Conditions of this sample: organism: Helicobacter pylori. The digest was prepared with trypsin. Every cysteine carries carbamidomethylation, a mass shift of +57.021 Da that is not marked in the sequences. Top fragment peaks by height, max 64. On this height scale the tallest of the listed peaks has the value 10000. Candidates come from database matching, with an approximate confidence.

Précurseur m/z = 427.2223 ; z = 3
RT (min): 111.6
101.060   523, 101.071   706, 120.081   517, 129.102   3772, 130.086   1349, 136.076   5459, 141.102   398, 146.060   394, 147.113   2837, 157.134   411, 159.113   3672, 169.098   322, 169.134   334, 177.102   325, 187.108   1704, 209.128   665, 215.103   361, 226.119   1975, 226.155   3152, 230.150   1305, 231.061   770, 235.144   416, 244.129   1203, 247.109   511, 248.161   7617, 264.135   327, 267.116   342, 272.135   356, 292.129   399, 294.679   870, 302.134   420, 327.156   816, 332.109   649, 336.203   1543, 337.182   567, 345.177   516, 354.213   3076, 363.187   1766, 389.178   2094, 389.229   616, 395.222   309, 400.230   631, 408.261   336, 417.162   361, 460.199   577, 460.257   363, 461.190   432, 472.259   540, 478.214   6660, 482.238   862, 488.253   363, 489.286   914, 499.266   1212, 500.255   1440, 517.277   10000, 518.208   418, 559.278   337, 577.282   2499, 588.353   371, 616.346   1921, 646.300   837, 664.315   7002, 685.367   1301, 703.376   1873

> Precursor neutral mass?
1278.645 Da, obtained as 3 × (m/z − 1.00728).

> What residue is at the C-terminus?
K, that is, lysine.

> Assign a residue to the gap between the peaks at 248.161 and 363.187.
The spacing of 115.026 matches aspartate (D), whose residue mass is 115.027.

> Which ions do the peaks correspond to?
y1 +K	147.113
y2 +T	248.161
y3 +D	363.187
y4 +D	478.214
y5 +V	577.282
y6 +S	664.315
b2 +KP	226.155
b3 +Q	354.213
b4 +Y	517.277
b5 +V	616.346
b6 +S	703.376
y1-H2O	129.102
y1-NH3	130.086
y2-H2O	230.150
y3-H2O	345.177
y4-H2O	460.199
y4-NH3	461.190
y6-H2O	646.300
b2-NH3	209.128
b3-H2O	336.203
b3-NH3++	169.098
b4-H2O	499.266
b4-NH3	500.255
b6-H2O	685.367
a5	588.353
internal VS-CO	159.113
internal VS	187.108
internal VD	215.103
internal PQ	226.119
internal DD	231.061
internal QY-CO	264.135
internal QY	292.129
internal SVD	302.134
internal DDT	332.109
internal SVDD	417.162
internal PQYV	488.253
imm(Q)	101.071
imm(Y)	136.076

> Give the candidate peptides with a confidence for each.
  KPQYVSVDDTK (confident)

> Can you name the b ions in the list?
b2, b3, b4, b5 and b6.

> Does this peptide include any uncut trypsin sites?
Missed sites: 0.

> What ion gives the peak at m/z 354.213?
The m/z 354.213 peak is b3, meaning the first 3 residues (KPQ), charge 1+.